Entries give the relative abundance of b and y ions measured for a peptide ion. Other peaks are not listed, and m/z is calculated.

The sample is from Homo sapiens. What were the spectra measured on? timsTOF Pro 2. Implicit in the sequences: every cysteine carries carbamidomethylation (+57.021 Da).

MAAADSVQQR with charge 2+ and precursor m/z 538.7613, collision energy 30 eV
203.08(1035) <b2>
274.12(1293) <b3>
303.18(1768) <y2>
345.16(1724) <b4>
431.24(5303) <y3>
530.30(2932) <y4>
617.34(10000) <y5>
732.36(5518) <y6>
803.40(4312) <y7>
874.44(1681) <y8>
945.47(3232) <y9>

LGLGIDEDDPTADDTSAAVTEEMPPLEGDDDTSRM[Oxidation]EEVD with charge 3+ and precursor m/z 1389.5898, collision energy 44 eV
454.30(4023) <b5>
638.23(8535) <y5>
794.33(4756) <y6>
813.40(5122) <b8>
910.88(10000) <y16 2+>
928.43(5366) <b9>
976.40(2805) <y17 2+>
982.41(1219) <y8>
1025.48(6465) <b10>
1105.44(5000) <y19 2+>
1155.96(8901) <y20 2+>
1205.50(8169) <y21 2+>
1241.02(5000) <y22 2+>
1276.54(7559) <y23 2+>
1320.05(2805) <y24 2+>
1384.52(1219) <y12>
1615.70(3049) <b16>
1686.73(2927) <b17>

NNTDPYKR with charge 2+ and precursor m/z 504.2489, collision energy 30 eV
303.21(1875) <y2>
466.28(7812) <y3>
563.33(5000) <y4>
678.36(10000) <y5>
779.40(8594) <y6>

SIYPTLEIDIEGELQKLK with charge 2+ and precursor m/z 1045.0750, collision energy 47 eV
364.19(10000) <b3>
516.35(2949) <y4>
562.29(6152) <b5>
629.43(1410) <y5>
675.37(2693) <b6>
804.41(7563) <b7>
815.50(5000) <y7>
944.54(1282) <y8>
1057.63(5127) <y9>
1145.61(1410) <b10>
1172.65(2563) <y10>
1285.74(2693) <y11>
1414.78(1794) <y12>

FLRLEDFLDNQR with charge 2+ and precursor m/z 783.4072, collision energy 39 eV
417.22(6055) <y3>
417.26(3804) <b3>
645.33(10000) <y5>
774.41(6338) <b6>
792.40(4788) <y6>
1034.57(8311) <b8>
1149.55(1409) <y9>
1149.59(3098) <b9>
1391.70(6899) <b11>

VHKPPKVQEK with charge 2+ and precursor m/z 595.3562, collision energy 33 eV
237.13(4092) <b2>
365.23(1477) <b3>
404.21(2615) <y3>
503.28(5342) <y4>
631.38(5454) <y5>
687.43(9771) <b6>
728.43(5908) <y6>
825.48(10000) <y7>
953.58(5342) <y8>

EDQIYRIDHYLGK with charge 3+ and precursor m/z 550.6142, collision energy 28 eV
204.13(1256) <y2>
309.17(2878) <y5 2+>
317.22(1885) <y3>
366.69(2617) <y6 2+>
373.14(1832) <b3>
480.28(1675) <y4>
486.22(576) <b4>
501.28(3875) <y8 2+>
582.81(10000) <y9 2+>
617.34(2042) <y5>
639.35(3926) <y10 2+>
703.38(2095) <y11 2+>
732.37(524) <y6>
752.36(3403) <b12 2+>
760.90(2461) <y12 2+>
918.47(1256) <b7>
1170.55(681) <b9>

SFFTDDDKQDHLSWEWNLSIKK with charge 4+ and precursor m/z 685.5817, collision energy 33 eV
275.21(6401) <y2>
294.71(5122) <y5 2+>
382.18(880) <b3>
388.29(3521) <y3>
444.77(3279) <y7 2+>
475.32(6880) <y4>
478.70(3679) <b8 2+>
483.22(5762) <b4>
509.29(4241) <y8 2+>
588.41(10000) <y5>
598.25(960) <b5>
602.33(2800) <y9 2+>
645.85(5840) <y10 2+>
668.78(5762) <b11 2+>
702.39(3359) <y11 2+>
702.45(6479) <y6>
828.30(800) <b7>
828.43(5918) <y13 2+>
861.87(2639) <b14 2+>
888.53(4319) <y7>
892.46(4080) <y14 2+>
926.39(4319) <b15 2+>
956.40(3760) <b8>
956.51(3601) <y15 2+>
1014.02(880) <y16 2+>
1017.57(800) <y8>
1129.05(2240) <y18 2+>
1179.57(2400) <y19 2+>
1203.65(5039) <y9>
1253.11(4880) <y20 2+>
1290.68(4719) <y10>
1403.77(800) <y11>
1449.63(1840) <b12>

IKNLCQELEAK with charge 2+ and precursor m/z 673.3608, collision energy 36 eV
356.23(10000) <b3>
460.28(7173) <y4>
469.31(4783) <b4>
589.32(5435) <y5>
717.38(5000) <y6>
877.41(9131) <y7>
886.45(2174) <b7>
990.49(5000) <y8>
999.53(9346) <b8>
1104.54(9131) <y9>
1232.63(5000) <y10>

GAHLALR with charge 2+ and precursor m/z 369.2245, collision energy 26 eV
359.24(2000) <y3>
379.21(1956) <b4>
450.25(2222) <b5>
472.32(10000) <y4>
609.38(2356) <y5>